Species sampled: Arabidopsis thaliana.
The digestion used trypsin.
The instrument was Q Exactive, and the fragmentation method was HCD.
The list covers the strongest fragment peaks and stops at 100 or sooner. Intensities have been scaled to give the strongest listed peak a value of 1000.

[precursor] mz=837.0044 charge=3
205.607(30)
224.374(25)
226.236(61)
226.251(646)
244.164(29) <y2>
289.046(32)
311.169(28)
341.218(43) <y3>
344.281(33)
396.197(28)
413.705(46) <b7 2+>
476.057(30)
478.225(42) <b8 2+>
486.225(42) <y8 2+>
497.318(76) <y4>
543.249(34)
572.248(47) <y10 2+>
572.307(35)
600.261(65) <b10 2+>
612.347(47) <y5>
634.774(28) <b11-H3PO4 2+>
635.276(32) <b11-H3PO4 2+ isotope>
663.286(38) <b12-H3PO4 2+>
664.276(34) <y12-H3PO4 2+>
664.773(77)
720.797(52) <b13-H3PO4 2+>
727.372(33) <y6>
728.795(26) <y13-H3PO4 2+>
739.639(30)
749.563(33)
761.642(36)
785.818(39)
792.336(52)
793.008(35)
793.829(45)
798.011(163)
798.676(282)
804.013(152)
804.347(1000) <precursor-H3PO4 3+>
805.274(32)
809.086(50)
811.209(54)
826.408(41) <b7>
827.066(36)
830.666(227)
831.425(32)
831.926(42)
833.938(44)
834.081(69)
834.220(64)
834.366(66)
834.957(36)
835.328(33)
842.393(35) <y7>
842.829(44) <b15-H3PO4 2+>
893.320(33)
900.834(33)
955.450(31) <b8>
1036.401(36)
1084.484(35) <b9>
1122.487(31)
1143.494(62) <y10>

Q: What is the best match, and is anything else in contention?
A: KRAPEEDEEDS(ph)GDEDDDRPPK, 0.99